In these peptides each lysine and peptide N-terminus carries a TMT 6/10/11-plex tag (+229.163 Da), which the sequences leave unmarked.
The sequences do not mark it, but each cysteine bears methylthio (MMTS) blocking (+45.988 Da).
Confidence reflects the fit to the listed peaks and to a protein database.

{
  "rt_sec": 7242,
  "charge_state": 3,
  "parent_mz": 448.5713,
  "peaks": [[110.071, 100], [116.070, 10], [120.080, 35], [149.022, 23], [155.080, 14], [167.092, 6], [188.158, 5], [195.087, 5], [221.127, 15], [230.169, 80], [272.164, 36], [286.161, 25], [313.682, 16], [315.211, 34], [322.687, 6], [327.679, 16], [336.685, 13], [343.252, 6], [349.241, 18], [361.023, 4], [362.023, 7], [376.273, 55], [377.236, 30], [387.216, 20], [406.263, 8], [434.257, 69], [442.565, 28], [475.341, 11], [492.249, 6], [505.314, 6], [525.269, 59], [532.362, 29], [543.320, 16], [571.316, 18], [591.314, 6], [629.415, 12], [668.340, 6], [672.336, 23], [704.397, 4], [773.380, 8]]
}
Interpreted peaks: y1 +K 376.273; y2 +C 525.269; y3 +F 672.336; y4 +T 773.380; b1 +F 377.236; b2 +G 434.257; b3 +H 571.316; b3 2+ 286.161; b4 2+ +T 336.685; b4-H2O 2+ 327.679; a1 349.241; a2 406.263; a3 543.320; precursor-H2O 3+ 442.565; internal GH-CO 167.092; internal GH 195.087; imm(H) 110.071; imm(F) 120.080; tag ion 230.169
Call: FGHTFCK
Reliability: secure, 99%
Not ruled out: none close
Theoretical neutral mass: 1342.6932 Da
Mass error: -0.8 ppm
Matched intensity: 69%
Precursor neutral mass: 1342.692 Da

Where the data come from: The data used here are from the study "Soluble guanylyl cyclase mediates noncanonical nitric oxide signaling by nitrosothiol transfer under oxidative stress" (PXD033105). Species in the dataset: Mus musculus and Rattus norvegicus. For digestion, trypsin was used. Instrument | Q Exactive HF.